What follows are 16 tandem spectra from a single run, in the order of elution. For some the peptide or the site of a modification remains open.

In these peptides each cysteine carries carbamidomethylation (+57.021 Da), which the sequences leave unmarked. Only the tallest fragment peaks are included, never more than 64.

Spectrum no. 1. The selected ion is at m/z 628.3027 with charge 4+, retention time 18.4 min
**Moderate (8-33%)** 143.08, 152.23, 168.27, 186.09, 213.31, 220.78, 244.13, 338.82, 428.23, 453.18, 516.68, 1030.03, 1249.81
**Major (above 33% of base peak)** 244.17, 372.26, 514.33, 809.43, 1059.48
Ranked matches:
1. AAERPVQGAGGGASGNADGDEEAAKPK (90%)
Error: +0.9 ppm
Share of listed intensity explained: 64%
Peptide ends: one end was not made by the enzyme
Order taken from the database: E3-R4, P5-G8, A9-A17, D18-E22, P26-K27
Annotation: b2 at 143.08; int QG at 186.09; a3 at 244.13; y2 at 244.17; y3 at 372.26; b4 at 428.23; y5 at 514.33; b8 at 809.43; y10 at 1059.48

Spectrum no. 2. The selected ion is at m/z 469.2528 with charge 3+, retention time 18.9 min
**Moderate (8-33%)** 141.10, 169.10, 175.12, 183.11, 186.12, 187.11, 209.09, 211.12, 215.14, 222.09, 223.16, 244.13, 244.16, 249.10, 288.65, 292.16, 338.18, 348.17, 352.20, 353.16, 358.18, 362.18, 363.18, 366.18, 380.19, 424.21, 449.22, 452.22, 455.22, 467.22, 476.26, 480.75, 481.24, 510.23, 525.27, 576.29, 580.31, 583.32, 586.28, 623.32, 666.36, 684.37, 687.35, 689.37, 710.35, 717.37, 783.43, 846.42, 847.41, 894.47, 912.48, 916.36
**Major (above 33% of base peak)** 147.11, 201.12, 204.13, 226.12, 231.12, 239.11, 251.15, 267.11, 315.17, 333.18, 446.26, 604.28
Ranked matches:
1. LDKHEVTHLEGK (99%)
Error: +0.3 ppm
Share of listed intensity explained: 50%
Peptide ends: one end was not made by the enzyme
Order taken from the database: L1-K3
Annotation: y1 at 147.11; y2-H2O at 186.12; y2-NH3 at 187.11; a2 at 201.12; y2 at 204.13; y5 2+ at 292.16; y3-H2O at 315.17; y3 at 333.18; int VTH at 338.18; int HEV-H2O at 348.17; int THL at 352.20; int HLE-H2O at 362.18; int HEV at 366.18; int HLE at 380.19; y4 at 446.26; int HEVT at 467.22; b4-H2O at 476.26; b8 2+ at 480.75; int THLE at 481.24; int DKHE at 510.23; y9 2+ at 525.27; y10-H2O 2+ at 580.31; y5 at 583.32; b5 at 623.32; y6-H2O at 666.36; y6 at 684.37; y7 at 783.43; y8-H2O at 894.47; y8 at 912.48

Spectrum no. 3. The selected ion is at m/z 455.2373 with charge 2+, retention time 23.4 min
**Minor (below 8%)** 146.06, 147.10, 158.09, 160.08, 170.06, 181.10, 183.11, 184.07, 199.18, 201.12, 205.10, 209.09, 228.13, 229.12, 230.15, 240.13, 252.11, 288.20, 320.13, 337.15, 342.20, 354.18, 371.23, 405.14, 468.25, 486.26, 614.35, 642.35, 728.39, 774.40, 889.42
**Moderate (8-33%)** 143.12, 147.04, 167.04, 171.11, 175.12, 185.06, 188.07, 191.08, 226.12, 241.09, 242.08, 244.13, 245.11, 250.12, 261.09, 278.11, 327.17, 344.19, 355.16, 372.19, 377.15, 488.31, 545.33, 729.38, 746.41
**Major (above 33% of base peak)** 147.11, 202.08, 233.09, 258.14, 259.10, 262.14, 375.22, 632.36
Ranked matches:
1. YNSGILDK (99%)
Error: -0.3 ppm
Share of listed intensity explained: 65%
Peptide ends: one end was not made by the enzyme
Order taken from the database: none
Annotation: int GI-CO at 143.12; y1 at 147.11; int GI at 171.11; int NS-H2O at 184.07; int LD-CO at 201.12; int NS at 202.08; int LD at 229.12; int SGI-H2O at 240.13; int NSG-H2O at 241.09; y2-H2O at 244.13; y2-NH3 at 245.11; a2 at 250.12; int SGI at 258.14; int NSG at 259.10; b2-NH3 at 261.09; y2 at 262.14; b2 at 278.11; a3 at 337.15; int ILD at 342.20; int SGIL at 371.23; int NSGI at 372.19; y3 at 375.22; b4-NH3 at 405.14; y4 at 488.31; y5 at 545.33; y6-H2O at 614.35; y6 at 632.36; y7-H2O at 728.39; y7-NH3 at 729.38; y7 at 746.41

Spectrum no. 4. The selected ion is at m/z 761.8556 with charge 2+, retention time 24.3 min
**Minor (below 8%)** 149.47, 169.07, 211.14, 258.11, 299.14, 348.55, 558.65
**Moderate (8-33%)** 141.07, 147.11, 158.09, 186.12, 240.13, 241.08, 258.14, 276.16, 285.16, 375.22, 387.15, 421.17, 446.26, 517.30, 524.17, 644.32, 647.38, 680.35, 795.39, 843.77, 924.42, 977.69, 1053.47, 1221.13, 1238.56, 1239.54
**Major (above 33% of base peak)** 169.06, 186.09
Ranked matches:
1. ANVGQEEDYAAVEK (99%)
Error: +1.3 ppm
Share of listed intensity explained: 66%
Peptide ends: one end was not made by the enzyme
Order taken from the database: A1-N2, G4-Q5, D8-Y9
Annotation: y1 at 147.11; a2 at 158.09; b2-NH3 at 169.06; b2 at 186.09; int QE at 258.11; y2-H2O at 258.14; y2 at 276.16; b3 at 285.16; y3 at 375.22; int QEE at 387.15; int DYAA at 421.17; y4 at 446.26; y5 at 517.30; y7 at 795.39; y8 at 924.42; y9 at 1053.47; y11 at 1238.56

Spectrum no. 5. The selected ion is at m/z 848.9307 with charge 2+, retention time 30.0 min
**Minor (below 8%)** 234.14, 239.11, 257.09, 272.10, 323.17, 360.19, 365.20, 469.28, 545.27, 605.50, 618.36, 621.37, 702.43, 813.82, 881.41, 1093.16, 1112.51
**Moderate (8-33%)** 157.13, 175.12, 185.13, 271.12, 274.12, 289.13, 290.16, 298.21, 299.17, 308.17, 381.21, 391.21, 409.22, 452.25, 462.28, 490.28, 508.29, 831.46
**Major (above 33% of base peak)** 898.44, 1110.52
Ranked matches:
1. AILCKPDPVYYSNR as its M+1 isotope (85%)
Share of listed intensity explained: 41%
Order taken from the database: A1-I2, C4-K5, P6-D7, P8-N13
Annotation: a2 at 157.13; y1 at 175.12; b2 at 185.13; b3 at 298.21; int PVY at 360.19; y7-NH3 at 881.41; y7 at 898.44; y9 at 1110.52

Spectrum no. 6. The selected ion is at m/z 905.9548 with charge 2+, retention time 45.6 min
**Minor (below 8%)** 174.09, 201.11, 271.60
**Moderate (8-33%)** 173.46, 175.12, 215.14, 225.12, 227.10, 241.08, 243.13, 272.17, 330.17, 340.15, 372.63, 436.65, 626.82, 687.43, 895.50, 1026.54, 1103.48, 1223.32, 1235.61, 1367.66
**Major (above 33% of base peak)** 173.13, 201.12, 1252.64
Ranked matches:
1. SIELDPEMTQSYIKR as its M+1 isotope (99%)
Share of listed intensity explained: 78%
Order taken from the database: S1-I2, P6-E7, T9-K14
Annotation: a2 at 173.13; y1 at 175.12; b2 at 201.12; int IE-CO at 215.14; int IE-H2O at 225.12; int PE at 227.10; int IE at 243.13; b3 at 330.17; y10 2+ at 626.82; y7 at 895.50; y8 at 1026.54; y10-NH3 at 1235.61; y10 at 1252.64; y11 at 1367.66

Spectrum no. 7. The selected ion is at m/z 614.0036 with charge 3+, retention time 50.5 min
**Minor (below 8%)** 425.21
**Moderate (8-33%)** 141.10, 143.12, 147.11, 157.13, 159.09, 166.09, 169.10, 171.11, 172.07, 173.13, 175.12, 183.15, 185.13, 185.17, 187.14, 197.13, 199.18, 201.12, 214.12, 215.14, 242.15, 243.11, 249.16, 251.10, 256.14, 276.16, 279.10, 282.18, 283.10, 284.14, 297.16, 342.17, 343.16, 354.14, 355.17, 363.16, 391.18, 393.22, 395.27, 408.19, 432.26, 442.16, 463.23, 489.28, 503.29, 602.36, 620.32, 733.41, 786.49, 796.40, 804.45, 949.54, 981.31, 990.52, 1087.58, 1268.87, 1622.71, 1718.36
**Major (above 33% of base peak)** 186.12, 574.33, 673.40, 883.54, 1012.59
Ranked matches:
1. GLQGNAVIPWAITKDEK (90%)
Error: -0.0 ppm
Share of listed intensity explained: 14%
Peptide ends: one end was not made by the enzyme
Order taken from the database: G1-L2, Q3-I8, T13-K14
Annotation: a2 at 143.12; y1 at 147.11; imm. W at 159.09; b2 at 171.11; y2 at 276.16; y3 at 391.18; y5 at 620.32; y6 at 733.41; y7 at 804.45; y8 at 990.52; y9 at 1087.58

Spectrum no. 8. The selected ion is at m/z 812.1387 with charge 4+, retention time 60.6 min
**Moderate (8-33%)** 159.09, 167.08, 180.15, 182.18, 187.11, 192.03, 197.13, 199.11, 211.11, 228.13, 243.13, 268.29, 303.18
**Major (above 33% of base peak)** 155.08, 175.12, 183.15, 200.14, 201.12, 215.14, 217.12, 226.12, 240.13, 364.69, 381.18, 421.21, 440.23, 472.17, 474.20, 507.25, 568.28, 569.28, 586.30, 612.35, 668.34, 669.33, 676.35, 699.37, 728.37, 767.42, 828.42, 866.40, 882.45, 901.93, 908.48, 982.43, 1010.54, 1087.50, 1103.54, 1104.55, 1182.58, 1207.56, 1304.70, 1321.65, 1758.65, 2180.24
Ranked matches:
1. QVDMIVGSLAGPLCAGGGFCAGDKDVVEHQR as its M+2 isotope (90%)
Share of listed intensity explained: 35%
Order taken from the database: Q1-V2, D3-M4, I5-S8, L9-C14, G16-A21, G22-D23
Annotation: y1 at 175.12; a2 at 200.14; b2-NH3 at 211.11; int AGP at 226.12; b2 at 228.13; y2 at 303.18; y3 at 440.23; b4 at 474.20; y4 at 569.28; y5 at 668.34; b6-NH3 at 669.33; y6 at 767.42; y16 2+ at 866.40; y7 at 882.45; y17 2+ at 901.93; y8 at 1010.54; y10 at 1182.58; y23 2+ at 1207.56

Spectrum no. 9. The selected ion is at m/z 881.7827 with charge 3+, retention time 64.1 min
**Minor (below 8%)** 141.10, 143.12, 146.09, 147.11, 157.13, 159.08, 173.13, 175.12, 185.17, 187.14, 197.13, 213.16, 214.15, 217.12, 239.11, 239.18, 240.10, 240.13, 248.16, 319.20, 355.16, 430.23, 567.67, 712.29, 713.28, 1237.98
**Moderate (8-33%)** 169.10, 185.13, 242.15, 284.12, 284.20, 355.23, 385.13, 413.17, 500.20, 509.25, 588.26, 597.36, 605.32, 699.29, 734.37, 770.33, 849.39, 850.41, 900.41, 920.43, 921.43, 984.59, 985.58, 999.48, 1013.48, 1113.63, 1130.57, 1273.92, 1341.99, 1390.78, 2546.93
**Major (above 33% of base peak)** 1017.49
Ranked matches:
1. IAVIAEEGDDIGSLQIPADESAQATK as its M+2 isotope (98%)
Share of listed intensity explained: 64%
Order taken from the database: I1-A2, I4-E6, E7-D10, I11-Q15, S21-Q23
Annotation: int PA-CO at 141.10; y1 at 147.11; a2 at 157.13; int SA at 159.08; int PA at 169.10; b2 at 185.13; int LQ-CO at 214.15; int LQ at 242.15; y2 at 248.16; int PAD at 284.12; b3 at 284.20; y3 at 319.20; int LQI at 355.23; int PADE at 413.17; y4-NH3 at 430.23; int PADES at 500.20; y10 2+ at 509.25; b6 at 597.36; y6 at 605.32; y7 at 734.37; y8 at 849.39; y9 at 920.43; y18-NH3 2+ at 921.43; y10-H2O at 999.48; b10 at 1013.48; y10 at 1017.49; y11 at 1130.57

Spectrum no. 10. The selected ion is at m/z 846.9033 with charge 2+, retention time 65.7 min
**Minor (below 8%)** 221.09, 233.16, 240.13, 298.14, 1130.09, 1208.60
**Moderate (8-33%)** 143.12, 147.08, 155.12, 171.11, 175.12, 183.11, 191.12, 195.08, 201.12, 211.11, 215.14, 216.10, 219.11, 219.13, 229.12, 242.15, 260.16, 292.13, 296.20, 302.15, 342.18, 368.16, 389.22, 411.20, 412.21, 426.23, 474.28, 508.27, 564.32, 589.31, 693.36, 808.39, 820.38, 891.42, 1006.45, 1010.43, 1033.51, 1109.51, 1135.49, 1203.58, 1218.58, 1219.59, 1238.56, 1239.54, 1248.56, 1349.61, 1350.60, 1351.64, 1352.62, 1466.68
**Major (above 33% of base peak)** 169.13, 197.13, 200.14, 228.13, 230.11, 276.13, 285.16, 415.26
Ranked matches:
1. TQLTLEDACADLWR as its M+1 isotope (90%)
Share of listed intensity explained: 17%
Order taken from the database: T1-Q2, C9-A10, L12-W13
Annotation: y1 at 175.12; b2 at 230.11; b4-H2O at 426.23; y3 at 474.28; y4 at 589.31; y6 at 820.38; y7 at 891.42; y8 at 1006.45; y9 at 1135.49; y10 at 1248.56; y11 at 1349.61

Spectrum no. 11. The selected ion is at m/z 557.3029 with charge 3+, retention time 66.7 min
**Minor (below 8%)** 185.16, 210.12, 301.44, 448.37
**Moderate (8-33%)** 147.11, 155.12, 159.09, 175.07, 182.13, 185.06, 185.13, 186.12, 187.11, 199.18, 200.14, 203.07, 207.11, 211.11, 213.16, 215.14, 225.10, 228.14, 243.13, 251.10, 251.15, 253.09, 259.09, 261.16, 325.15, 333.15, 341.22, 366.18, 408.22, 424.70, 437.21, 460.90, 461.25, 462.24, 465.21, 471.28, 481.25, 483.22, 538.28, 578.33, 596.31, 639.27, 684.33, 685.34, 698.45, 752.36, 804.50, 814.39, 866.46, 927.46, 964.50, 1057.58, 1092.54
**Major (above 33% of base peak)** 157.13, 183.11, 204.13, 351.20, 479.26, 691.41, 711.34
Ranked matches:
1. QVDSALDHLLVQFGK (99%)
Error: +2.0 ppm
Share of listed intensity explained: 47%
Peptide ends: one end was not made by the enzyme
Order taken from the database: Q1-V2, D3-D7
Annotation: y1 at 147.11; y2-H2O at 186.12; y2-NH3 at 187.11; a2 at 200.14; y2 at 204.13; b2-H2O at 210.12; b2-NH3 at 211.11; b2 at 228.14; b3-H2O at 325.15; int QFG at 333.15; int LVQ at 341.22; y3 at 351.20; int LDH at 366.18; b8-H2O 2+ at 424.70; int ALDH at 437.21; y4-H2O at 461.25; y4-NH3 at 462.24; y8 2+ at 471.28; y4 at 479.26; b9-H2O 2+ at 481.25; b5-H2O at 483.22; b10-NH3 2+ at 538.28; y5 at 578.33; b6-H2O at 596.31; y6 at 691.41; b7-H2O at 711.34; y7 at 804.50

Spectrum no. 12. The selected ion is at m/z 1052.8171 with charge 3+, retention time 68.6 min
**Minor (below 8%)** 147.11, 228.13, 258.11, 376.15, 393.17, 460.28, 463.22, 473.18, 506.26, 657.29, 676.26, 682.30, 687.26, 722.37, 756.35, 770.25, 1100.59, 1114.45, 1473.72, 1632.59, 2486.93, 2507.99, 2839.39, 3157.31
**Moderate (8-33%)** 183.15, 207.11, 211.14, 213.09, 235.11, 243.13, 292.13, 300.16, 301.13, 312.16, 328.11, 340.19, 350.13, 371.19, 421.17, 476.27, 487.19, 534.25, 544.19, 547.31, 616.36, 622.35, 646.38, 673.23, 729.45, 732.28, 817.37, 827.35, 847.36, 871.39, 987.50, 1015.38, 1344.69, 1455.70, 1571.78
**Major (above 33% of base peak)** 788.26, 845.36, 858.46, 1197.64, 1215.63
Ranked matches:
1. YHGDMAGIPDDSEEDLNVPLEPDVASLEK as its M+1 isotope (90%)
Share of listed intensity explained: 47%
Order taken from the database: Y1-H2, G3-D4, M5-G7, P9-D15, L16-V18, P22-D23, S26-E28
Annotation: y1 at 147.11; b2 at 301.13; int PDV at 312.16; int PDD at 328.11; int PLE at 340.19; b4 at 473.18; y4 at 476.27; int PDDSE at 544.19; y5 at 547.31; y6 at 646.38; int PDDSEE at 673.23; b7 at 732.28; a8 at 817.37; b8-H2O at 827.35; b8 at 845.36; y8 at 858.46; y9 at 987.50; y10 at 1100.59; y11 at 1197.64; b15 at 1632.59

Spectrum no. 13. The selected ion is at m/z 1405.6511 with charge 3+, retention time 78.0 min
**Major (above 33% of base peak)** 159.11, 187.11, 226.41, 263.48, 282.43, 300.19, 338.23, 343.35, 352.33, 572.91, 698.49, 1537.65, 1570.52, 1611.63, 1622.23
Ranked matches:
1. SVLIGNGLTDGLTQYEYYRPMACGEGGYPAVLSESECR as its M+2 isotope (55%)
Annotation: a2 at 159.11; b2 at 187.11; b3 at 300.19; y28 2+ at 1622.23

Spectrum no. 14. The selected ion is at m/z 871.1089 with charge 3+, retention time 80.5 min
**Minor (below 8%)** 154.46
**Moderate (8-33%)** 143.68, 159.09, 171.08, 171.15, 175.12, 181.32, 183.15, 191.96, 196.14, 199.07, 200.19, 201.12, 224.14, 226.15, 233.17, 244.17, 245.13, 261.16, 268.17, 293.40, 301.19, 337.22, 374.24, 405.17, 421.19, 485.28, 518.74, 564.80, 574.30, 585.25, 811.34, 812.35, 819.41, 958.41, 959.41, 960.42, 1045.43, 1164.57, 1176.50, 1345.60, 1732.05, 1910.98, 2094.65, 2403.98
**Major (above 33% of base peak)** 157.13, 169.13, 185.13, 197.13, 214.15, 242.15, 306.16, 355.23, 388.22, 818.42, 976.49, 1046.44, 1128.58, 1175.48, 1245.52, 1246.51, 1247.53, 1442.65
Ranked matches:
1. QLLFLFPKDDETSTGTPFWSGPK (90%)
Error: +1.6 ppm
Share of listed intensity explained: 26%
Peptide ends: one end was not made by the enzyme
Order taken from the database: Q1-L2, F4-T12, S13-T14, G15-T16, P17-F18, P22-K23
Annotation: imm. W at 159.09; a2 at 214.15; b2-H2O at 224.14; y2-H2O at 226.15; b2 at 242.15; y2 at 244.17; y3 at 301.19; b3-H2O at 337.22; b3 at 355.23; int LLF at 374.24; y4 at 388.22; int FWS at 421.19; y5 at 574.30; int PKDDE at 585.25; y7 at 818.42; y9 at 976.49; y11 at 1164.57

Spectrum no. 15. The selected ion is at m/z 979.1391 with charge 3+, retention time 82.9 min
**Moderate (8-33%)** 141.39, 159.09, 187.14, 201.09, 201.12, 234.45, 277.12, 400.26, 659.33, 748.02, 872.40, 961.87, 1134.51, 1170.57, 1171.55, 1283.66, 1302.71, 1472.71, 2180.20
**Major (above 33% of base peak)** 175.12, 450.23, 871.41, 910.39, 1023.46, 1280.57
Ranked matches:
1. WTSQRPDWLLMGLAEQIGNSSDSSTR (90%)
Error: +0.8 ppm
Share of listed intensity explained: 56%
Peptide ends: one end was not made by the enzyme
Order taken from the database: W1-R5, P6-D7, W8-L9, M11-A14, E15-I17, G18-D22, S23-T25
Annotation: imm. W at 159.09; y1 at 175.12; int AE at 201.09; y4 at 450.23; b5 at 659.33; b7 at 871.41; y9 at 910.39; y11-NH3 at 1134.51; b9 at 1170.57; y12 at 1280.57; b10 at 1283.66

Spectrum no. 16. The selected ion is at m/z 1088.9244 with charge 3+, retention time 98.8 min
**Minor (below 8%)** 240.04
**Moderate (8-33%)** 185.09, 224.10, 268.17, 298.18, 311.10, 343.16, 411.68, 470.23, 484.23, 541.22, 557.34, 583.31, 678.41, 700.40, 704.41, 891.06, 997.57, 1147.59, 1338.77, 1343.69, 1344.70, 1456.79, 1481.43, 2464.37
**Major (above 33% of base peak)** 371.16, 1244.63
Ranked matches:
1. SPLLPVAVYGLEVPSGEVIVPAENEFPATIR as its M+1 isotope (90%)
Share of listed intensity explained: 75%
Order taken from the database: S1-P2, L4-A7, V8-G10, L11-V13, P14-V18, A22-E25, P27-R31
Annotation: b2 at 185.09; int PVA at 268.17; b3 at 298.18; int PSGE at 371.16; int PSGEV at 470.23; y5 at 557.34; int PSGEVI at 583.31; b7 at 678.41; y6 at 704.41; b10 at 997.57; y10 at 1147.59; y11 at 1244.63; b13 at 1338.77; y12 at 1343.69; y12 isotope at 1344.70; y13 at 1456.79

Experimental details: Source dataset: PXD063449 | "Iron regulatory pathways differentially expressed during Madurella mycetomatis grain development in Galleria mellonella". Sample source (organism): Madurella mycetomatis. Sample conditions: strain: MM55; material: mycelia; treatment: iron limitation; time: 7 days; medium: iron-deplete yeast nitrogen base with glucose and glutamine, pH 6.5; extract: SDS lysate, FASP tryptic digest. Protein cleavage by trypsin. Instrument and fragmentation method: Q Exactive, HCD.